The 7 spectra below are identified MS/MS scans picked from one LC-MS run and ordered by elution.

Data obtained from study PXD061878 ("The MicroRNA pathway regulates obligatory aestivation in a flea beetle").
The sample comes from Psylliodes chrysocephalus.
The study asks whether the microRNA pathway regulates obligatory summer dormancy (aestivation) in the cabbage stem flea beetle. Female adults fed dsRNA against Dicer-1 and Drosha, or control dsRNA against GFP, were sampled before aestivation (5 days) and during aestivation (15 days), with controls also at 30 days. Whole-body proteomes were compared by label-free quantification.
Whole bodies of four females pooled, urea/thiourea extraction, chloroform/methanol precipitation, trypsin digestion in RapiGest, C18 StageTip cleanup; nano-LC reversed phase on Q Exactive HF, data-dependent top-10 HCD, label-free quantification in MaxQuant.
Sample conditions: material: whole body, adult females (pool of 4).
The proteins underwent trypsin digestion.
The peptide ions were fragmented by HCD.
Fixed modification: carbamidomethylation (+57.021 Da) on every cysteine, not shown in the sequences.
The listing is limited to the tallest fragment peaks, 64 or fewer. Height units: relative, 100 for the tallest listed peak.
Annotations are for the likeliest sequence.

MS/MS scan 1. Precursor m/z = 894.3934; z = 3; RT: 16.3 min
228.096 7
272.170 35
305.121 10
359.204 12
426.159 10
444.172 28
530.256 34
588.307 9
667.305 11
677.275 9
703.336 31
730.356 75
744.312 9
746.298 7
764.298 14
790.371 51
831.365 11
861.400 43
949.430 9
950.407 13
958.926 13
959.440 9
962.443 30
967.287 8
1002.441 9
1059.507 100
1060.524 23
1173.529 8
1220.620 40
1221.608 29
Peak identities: b3-H2O+ 228.096; y2+ 272.170; y3+ 359.204; b5-H2O+ 444.172; y10++ 530.256; y5+ 588.307; b7+ 677.275; y6+ 703.336; b8-H2O+ 746.298; b8+ 764.298; y7+ 790.371; y8+ 861.400; y18-NH3++ 950.407; y18++ 958.926; y9+ 962.443; y19++ 1002.441; y10+ 1059.507; y11+ 1173.529
Peptide: SSASESQSPNTTTNDNPTASDQTSPR selected as M+1
Confidence: strong
Modified residues: none; Theoretical neutral mass: 2679.1492 Da; Bonds covered: 11 of 25; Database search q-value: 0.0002

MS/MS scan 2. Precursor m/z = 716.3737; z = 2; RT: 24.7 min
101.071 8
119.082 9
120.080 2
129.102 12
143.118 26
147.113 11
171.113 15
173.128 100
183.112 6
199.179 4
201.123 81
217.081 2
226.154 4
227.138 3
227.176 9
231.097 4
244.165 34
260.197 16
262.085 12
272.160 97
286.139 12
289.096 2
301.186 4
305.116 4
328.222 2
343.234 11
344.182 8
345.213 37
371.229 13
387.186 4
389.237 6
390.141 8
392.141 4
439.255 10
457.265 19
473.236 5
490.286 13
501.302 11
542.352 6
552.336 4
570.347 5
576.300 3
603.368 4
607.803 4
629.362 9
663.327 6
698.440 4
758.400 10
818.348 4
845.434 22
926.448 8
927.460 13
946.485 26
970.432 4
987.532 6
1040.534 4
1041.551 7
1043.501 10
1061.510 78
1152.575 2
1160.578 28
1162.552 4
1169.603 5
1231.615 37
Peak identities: immonium Q 101.071; y1-H2O+ 129.102; internal AV-CO 143.118; y1+ 147.113; internal AV 171.113; a2+ 173.128; b2-H2O+ 183.112; b2+ 201.123; internal DT 217.081; y2-H2O+ 226.154; y2-NH3+ 227.138; y2+ 244.165; b3+ 272.160; internal AVD 286.139; a4+ 343.234; y3+ 345.213; b4+ 371.229; internal AVDT 387.186; y5+ 501.302; y12-NH3++ 607.803; y6+ 629.362; y7+ 758.400; y8+ 845.434; y9+ 946.485; y10-H2O+ 1043.501; y10+ 1061.510; y11+ 1160.578; y12+ 1231.615
Peptide: SIAVDTSEQGVTPK
Confidence: very strong
Modified residues: none; Theoretical neutral mass: 1430.7253 Da; Bonds covered: 11 of 13; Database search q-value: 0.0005

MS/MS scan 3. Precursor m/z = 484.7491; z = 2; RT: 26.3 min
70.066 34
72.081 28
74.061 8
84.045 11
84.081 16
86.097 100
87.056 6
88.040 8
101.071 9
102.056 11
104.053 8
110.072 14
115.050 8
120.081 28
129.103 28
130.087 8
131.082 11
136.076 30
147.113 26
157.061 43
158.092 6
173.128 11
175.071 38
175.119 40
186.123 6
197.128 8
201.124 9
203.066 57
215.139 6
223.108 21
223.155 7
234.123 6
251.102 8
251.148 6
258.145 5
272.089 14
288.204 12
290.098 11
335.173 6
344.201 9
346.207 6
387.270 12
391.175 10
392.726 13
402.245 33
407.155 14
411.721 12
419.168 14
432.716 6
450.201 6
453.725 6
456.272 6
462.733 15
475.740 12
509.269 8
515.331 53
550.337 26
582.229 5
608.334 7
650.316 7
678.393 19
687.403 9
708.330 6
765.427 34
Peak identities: immonium L/I 86.097; immonium N 87.056; immonium D 88.040; immonium Y 136.076; y1-NH3+ 158.092; a2+ 175.071; y1+ 175.119; b2+ 203.066; internal SY-CO 223.108; internal SY 251.102; b3-H2O+ 272.089; y2+ 288.204; b3+ 290.098; y3+ 402.245; y4+ 515.331; y5+ 678.393; y6+ 765.427
Peptide: SDSYINIR selected as M+1
Confidence: very strong
Modified residues: none; Theoretical neutral mass: 966.4771 Da; Bonds covered: 6 of 7; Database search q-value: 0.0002

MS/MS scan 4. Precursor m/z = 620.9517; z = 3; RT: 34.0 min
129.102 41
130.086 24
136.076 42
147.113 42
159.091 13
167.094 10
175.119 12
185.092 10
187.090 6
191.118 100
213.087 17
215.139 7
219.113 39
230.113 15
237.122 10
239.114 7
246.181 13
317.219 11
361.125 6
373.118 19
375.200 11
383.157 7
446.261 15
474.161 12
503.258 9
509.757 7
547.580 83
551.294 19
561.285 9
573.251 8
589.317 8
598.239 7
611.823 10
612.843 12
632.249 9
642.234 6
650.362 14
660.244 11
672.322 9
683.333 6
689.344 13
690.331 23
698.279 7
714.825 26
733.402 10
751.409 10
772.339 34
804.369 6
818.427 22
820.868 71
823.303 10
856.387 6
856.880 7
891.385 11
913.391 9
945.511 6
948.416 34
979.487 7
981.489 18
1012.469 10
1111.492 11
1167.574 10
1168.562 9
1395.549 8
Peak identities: y1-H2O+ 129.102; y1-NH3+ 130.086; immonium Y 136.076; y1+ 147.113; immonium W 159.091; internal PD-CO 185.092; a2+ 191.118; internal PD 213.087; b2+ 219.113; y2+ 246.181; y3+ 317.219; internal PDC 373.118; y4+ 446.261; y13+++ 547.580; y5+ 561.285; internal PDCTW 660.244; y6-H2O+ 672.322; y6+ 690.331; y11++ 714.825; y12++ 772.339; y7+ 818.427; y13++ 820.868; internal PDCTWY 823.303; y14++ 856.387; y8+ 981.489; y9+ 1167.574
Peptide: FAPDCTWYKEDEAVK selected as M+2
Confidence: very strong
Modified residues: only the fixed ones; Theoretical neutral mass: 1857.8244 Da; Bonds covered: 13 of 14; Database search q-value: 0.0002

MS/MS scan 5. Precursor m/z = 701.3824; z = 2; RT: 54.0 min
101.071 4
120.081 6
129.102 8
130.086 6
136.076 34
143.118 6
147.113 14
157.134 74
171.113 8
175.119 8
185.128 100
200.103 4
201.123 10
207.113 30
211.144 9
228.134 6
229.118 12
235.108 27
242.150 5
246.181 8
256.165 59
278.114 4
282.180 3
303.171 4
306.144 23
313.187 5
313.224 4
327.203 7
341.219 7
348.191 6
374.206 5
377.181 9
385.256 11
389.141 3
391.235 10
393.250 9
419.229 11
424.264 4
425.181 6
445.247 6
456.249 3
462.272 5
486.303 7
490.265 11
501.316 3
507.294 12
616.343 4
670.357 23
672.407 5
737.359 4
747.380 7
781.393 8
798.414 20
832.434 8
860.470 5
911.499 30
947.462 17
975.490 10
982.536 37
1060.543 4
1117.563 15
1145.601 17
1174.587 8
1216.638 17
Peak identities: immonium Q 101.071; immonium F 120.081; y1-H2O+ 129.102; y1-NH3+ 130.086; immonium Y 136.076; y1+ 147.113; a2+ 157.134; b2+ 185.128; internal AY-CO 207.113; internal AY 235.108; internal LQ 242.150; y2+ 246.181; b3+ 256.165; internal YN 278.114; internal AYA 306.144; internal ALQ 313.187; internal LAY 348.191; a4+ 391.235; y3+ 393.250; b4+ 419.229; internal YNF 425.181; y7++ 456.249; a5+ 462.272; b5+ 490.265; y4+ 507.294; y5+ 670.357; y6-NH3+ 781.393; y6+ 798.414; y7+ 911.499; y8+ 982.536; y9+ 1145.601; y10+ 1216.638
Peptide: ALAYALQYNFVK selected as M+1
Confidence: very strong
Modified residues: none; Theoretical neutral mass: 1399.7500 Da; Bonds covered: 10 of 11; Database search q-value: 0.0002

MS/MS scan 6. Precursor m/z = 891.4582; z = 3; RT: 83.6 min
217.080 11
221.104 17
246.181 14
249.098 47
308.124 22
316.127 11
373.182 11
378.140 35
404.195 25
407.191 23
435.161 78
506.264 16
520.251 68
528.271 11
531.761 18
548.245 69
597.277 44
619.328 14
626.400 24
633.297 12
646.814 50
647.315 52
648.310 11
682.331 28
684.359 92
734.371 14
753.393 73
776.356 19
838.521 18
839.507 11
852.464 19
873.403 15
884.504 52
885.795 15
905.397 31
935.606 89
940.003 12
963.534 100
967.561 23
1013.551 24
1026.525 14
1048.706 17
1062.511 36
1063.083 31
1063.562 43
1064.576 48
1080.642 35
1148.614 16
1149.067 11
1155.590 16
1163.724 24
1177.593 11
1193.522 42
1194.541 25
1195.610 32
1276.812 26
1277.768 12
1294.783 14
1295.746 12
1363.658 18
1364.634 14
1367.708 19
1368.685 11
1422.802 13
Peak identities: b2+ 217.080; b10++ 531.761; b11++ 597.277; b12++ 646.814; b12++ M+1 647.315; b13++ 682.331; y6+ 753.393; y8+ 963.534; b10+ 1062.511; y9+ 1064.576; y10+ 1195.610; b13+ 1363.658
Peptide: SELGGKFEDVMVALMTPLPQFYAK selected as M+1
Confidence: strong
Modified residues: none; Theoretical neutral mass: 2670.3437 Da; Bonds covered: 9 of 23; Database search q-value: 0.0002

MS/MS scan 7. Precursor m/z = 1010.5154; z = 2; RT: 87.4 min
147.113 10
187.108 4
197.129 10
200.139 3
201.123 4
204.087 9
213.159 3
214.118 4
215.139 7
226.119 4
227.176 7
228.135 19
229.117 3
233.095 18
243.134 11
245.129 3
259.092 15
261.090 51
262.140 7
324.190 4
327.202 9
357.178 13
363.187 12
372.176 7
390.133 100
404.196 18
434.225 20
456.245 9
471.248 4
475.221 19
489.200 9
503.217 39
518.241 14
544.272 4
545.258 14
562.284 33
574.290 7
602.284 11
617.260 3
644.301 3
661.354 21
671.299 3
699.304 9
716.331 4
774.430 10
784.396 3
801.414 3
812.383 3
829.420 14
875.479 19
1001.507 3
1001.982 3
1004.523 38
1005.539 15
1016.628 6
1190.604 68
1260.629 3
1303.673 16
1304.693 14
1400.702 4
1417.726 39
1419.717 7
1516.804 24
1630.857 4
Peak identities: y1+ 147.113; internal TL-H2O 197.129; internal NL-CO 200.139; internal IV 213.159; internal VN 214.118; internal TL 215.139; internal NL 228.135; a2+ 233.095; internal EI 243.134; internal EE 259.092; b2+ 261.090; y2+ 262.140; internal IVN 327.202; y3+ 363.187; internal EEI 372.176; b3+ 390.133; y4+ 434.225; internal EIVN 456.245; internal EEIV 471.248; a4+ 475.221; b4+ 503.217; y5-H2O+ 544.272; y5-NH3+ 545.258; y5+ 562.284; a5+ 574.290; b5+ 602.284; y6+ 661.354; b6-NH3+ 699.304; b6+ 716.331; y7+ 774.430; a7+ 801.414; b7-NH3+ 812.383; b7+ 829.420; y8+ 875.479; prec-NH3++ 1001.507; y9+ 1004.523; y10+ 1190.604; y11+ 1303.673; y12-NH3+ 1400.702; y12+ 1417.726; y13+ 1516.804
Peptide: MEEIVNLWETLVQATDK selected as M+1
Confidence: very strong
Modified residues: none; Theoretical neutral mass: 2018.0030 Da; Bonds covered: 15 of 16; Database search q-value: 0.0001